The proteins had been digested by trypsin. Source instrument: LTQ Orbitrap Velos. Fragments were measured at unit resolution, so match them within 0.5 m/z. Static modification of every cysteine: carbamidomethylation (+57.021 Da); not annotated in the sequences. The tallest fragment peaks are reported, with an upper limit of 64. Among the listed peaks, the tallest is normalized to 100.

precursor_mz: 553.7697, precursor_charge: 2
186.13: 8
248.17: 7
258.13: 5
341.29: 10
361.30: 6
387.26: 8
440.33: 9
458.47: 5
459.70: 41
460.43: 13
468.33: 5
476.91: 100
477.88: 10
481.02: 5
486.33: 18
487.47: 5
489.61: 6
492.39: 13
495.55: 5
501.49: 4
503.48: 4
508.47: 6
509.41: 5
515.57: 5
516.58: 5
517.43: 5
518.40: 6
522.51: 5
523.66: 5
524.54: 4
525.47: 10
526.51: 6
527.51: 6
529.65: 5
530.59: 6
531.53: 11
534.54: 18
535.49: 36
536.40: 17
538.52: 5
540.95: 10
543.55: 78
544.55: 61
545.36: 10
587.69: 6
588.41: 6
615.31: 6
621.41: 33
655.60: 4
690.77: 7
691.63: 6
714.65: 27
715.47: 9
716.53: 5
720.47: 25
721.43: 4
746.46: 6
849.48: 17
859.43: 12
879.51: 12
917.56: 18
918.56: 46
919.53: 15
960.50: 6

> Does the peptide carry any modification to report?
No modification to report.

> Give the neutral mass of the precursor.
In daltons, 1105.525, from (m/z − 1.00728) × 2.

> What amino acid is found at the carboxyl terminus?
It is lysine (K).

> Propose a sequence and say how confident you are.
AGEEVEMITK, probability 0.99

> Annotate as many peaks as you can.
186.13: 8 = n/a
248.17: 7 = y2
258.13: 5 = b3
341.29: 10 = n/a
361.30: 6 = y3
387.26: 8 = b4
440.33: 9 = n/a
458.47: 5 = n/a
459.70: 41 = n/a
460.43: 13 = n/a
468.33: 5 = b5-H2O
476.91: 100 = n/a
477.88: 10 = n/a
481.02: 5 = n/a
486.33: 18 = b5
487.47: 5 = b5 isotope
489.61: 6 = n/a
492.39: 13 = y4
495.55: 5 = n/a
501.49: 4 = n/a
503.48: 4 = n/a
508.47: 6 = n/a
509.41: 5 = n/a
515.57: 5 = n/a
516.58: 5 = n/a
517.43: 5 = n/a
518.40: 6 = y9++
522.51: 5 = n/a
523.66: 5 = n/a
524.54: 4 = n/a
525.47: 10 = n/a
526.51: 6 = n/a
527.51: 6 = n/a
529.65: 5 = n/a
530.59: 6 = n/a
531.53: 11 = n/a
534.54: 18 = n/a
535.49: 36 = n/a
536.40: 17 = n/a
538.52: 5 = n/a
540.95: 10 = n/a
543.55: 78 = n/a
544.55: 61 = n/a
545.36: 10 = n/a
587.69: 6 = n/a
588.41: 6 = n/a
615.31: 6 = b6
621.41: 33 = y5
655.60: 4 = n/a
690.77: 7 = n/a
691.63: 6 = n/a
714.65: 27 = n/a
715.47: 9 = n/a
716.53: 5 = n/a
720.47: 25 = y6
721.43: 4 = y6 isotope
746.46: 6 = b7
849.48: 17 = y7
859.43: 12 = b8
879.51: 12 = n/a
917.56: 18 = n/a
918.56: 46 = n/a
919.53: 15 = n/a
960.50: 6 = n/a